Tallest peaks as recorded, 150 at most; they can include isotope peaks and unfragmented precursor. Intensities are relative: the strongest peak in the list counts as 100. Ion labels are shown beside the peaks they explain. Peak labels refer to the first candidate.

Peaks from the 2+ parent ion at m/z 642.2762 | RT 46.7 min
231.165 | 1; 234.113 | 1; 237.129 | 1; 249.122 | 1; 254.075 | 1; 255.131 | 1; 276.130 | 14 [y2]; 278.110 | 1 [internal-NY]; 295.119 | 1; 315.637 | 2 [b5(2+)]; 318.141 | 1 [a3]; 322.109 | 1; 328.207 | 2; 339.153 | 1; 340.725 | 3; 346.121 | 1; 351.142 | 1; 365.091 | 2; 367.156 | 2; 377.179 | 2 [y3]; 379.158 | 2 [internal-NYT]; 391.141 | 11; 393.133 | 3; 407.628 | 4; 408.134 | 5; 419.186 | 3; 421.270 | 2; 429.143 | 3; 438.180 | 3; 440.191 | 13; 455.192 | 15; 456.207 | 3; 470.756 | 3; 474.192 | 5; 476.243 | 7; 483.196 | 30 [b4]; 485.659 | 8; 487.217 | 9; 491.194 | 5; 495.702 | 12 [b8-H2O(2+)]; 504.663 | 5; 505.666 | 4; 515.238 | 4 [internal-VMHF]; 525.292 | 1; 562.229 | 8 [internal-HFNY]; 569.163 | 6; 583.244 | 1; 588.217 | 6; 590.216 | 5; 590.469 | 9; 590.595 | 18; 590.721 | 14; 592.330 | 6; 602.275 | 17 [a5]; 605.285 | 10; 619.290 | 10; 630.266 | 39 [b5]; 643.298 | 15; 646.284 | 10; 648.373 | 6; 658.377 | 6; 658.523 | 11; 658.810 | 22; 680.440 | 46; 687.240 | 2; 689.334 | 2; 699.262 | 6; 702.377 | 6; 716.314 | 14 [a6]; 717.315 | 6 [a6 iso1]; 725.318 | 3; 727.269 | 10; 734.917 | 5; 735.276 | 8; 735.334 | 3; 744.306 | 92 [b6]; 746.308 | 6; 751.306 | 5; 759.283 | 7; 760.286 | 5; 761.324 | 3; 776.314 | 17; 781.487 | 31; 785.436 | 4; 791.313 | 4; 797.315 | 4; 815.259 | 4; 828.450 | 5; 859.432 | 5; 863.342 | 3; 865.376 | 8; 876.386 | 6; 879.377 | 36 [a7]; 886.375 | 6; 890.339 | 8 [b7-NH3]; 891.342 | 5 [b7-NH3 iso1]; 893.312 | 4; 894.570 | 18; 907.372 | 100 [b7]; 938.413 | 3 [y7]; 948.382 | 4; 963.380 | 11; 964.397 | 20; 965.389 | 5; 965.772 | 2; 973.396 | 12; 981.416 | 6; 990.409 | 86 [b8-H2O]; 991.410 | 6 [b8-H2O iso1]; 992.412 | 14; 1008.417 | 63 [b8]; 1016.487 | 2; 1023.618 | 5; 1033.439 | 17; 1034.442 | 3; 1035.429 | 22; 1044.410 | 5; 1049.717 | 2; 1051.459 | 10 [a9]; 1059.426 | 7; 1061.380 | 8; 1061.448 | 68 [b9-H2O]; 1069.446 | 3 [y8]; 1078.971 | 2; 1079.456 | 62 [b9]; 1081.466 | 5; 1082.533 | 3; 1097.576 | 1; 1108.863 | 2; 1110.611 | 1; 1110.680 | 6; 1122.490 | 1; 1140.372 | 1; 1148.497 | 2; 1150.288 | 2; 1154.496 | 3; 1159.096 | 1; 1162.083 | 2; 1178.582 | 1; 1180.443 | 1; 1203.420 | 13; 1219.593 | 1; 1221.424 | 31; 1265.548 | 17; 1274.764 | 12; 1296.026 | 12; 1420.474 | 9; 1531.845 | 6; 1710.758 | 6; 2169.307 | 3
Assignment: DVMHFNYTAW, probability 99%
Mods: none | Error: -4.9 ppm | Explained intensity: 46% | Cleavages seen: 8 of 9 | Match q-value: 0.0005 | Protein's organism: Homo sapiens | Measured neutral mass: 1282.538 Da | Order not shown by the fragments: D1-V2
Likely co-fragmented peptide: GGFEITPPVVLR/2 at m/z 642.86, with b6 605.285, y6 680.440, y7 781.487, y8 894.570, y9 1023.618, b11 1110.611

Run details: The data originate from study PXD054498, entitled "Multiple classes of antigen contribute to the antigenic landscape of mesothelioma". Sample organism: Homo sapiens. Sample details: material: pleural effusion cells; clinical group: epithelioid malignant pleural mesothelioma; extract: HLA class I peptides (W6/32 immunoprecipitation). No protease was added before measurement. Instrument for these spectra: Bruker Daltonics timsTOF series.